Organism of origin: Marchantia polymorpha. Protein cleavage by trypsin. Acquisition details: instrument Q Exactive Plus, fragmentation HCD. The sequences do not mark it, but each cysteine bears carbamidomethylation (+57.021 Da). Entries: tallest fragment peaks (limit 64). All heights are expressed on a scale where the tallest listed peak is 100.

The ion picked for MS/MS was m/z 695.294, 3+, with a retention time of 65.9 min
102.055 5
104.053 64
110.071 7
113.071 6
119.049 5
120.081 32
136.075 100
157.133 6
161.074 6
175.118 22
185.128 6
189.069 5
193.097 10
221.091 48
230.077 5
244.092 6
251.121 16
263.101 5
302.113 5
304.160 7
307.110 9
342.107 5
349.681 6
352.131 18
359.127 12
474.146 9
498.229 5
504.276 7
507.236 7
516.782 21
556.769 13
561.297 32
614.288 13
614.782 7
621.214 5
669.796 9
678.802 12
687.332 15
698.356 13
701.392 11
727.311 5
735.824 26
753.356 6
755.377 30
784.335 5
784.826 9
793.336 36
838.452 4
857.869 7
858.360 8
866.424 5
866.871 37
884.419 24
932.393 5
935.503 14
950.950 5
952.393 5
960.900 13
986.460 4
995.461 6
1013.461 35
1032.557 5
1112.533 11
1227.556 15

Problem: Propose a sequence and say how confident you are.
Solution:
* YGMFDNEDVEEGHGSLER [firm, 99%]

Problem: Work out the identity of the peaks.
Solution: 102.055 [immonium E]; 104.053 [immonium M]; 110.071 [immonium H]; 120.081 [immonium F]; 136.075 [immonium Y]; 161.074 [internal GM-CO]; 175.118 [y1]; 189.069 [internal GM]; 193.097 [a2]; 221.091 [b2]; 230.077 [internal DN]; 244.092 [internal NE]; 263.101 [internal FD]; 304.160 [y2]; 349.681 [y6++]; 352.131 [b3]; 474.146 [internal DNED]; 498.229 [y9-H2O++]; 504.276 [y4]; 507.236 [y9++]; 556.769 [y10++]; 561.297 [y5]; 614.288 [y11++]; 669.796 [y12-H2O++]; 678.802 [y12++]; 698.356 [y6]; 727.311 [y13-NH3++]; 735.824 [y13++]; 755.377 [y7]; 784.335 [y14-H2O++]; 784.826 [y14-NH3++]; 793.336 [y14++]; 857.869 [y15-H2O++]; 858.360 [y15-NH3++]; 866.871 [y15++]; 884.419 [y8]; 932.393 [y16++]; 952.393 [y17-NH3++]; 960.900 [y17++]; 1013.461 [y9]; 1112.533 [y10]; 1227.556 [y11]

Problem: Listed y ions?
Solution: y1, y2, y4, y5, y6, y7, y8, y9, y10, y11, y12, y13, y14, y15, y16 and y17.

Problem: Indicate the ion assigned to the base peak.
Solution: The ion at m/z 136.075 is immonium Y, corresponding to the immonium ion of tyrosine.

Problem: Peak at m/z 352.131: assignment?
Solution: m/z 352.131 is assigned as b3, that is, the first 3 residues (YGM), charge 1+.